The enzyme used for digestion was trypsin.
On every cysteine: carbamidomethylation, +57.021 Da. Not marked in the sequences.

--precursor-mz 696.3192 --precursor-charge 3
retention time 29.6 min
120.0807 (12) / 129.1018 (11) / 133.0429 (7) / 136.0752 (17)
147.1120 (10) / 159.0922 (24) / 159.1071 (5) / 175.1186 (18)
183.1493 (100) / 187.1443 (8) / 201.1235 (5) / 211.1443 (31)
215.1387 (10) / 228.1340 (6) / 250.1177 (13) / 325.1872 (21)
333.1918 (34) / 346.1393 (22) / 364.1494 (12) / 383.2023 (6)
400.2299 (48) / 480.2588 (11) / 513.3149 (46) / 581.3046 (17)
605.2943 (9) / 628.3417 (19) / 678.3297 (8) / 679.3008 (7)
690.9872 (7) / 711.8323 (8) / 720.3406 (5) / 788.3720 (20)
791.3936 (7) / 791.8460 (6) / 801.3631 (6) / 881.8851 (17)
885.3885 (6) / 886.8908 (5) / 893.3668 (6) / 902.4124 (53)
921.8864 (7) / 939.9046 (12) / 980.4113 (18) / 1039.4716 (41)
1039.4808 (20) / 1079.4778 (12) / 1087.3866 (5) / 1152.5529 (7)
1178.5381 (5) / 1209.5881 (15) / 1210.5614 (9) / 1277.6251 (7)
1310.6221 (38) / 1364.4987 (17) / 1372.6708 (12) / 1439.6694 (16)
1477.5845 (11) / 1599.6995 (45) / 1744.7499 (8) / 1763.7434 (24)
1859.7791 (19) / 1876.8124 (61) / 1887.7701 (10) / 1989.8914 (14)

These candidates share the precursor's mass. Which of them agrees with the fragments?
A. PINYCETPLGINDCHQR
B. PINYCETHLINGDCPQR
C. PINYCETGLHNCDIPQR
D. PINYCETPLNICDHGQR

Which one? C, PINYCETGLHNCDIPQR. The matched b and y ions number 13 for A, 14 for B, 19 for C and 13 for D.

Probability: 99%
Identified fragments:
Imm-C(cam) 133.0429
Imm-Y 136.0752
y1 175.1186
a2 183.1493
b2 211.1443
int IN 228.1340
b3 325.1872
y3-NH3 383.2023
y3 400.2299
y4 513.3149
y10 2+ 605.2943
y5 628.3417
y12-NH3 2+ 711.8323
y12 2+ 720.3406
y6 788.3720
y13-NH3 2+ 791.8460
y14 2+ 881.8851
y7-NH3 885.3885
y7 902.4124
y8 1039.4716
y9 1152.5529
y10 1209.5881
y11 1310.6221
y12 1439.6694
y13 1599.6995
y14-H2O 1744.7499
y15-NH3 1859.7791
y15 1876.8124
y16 1989.8914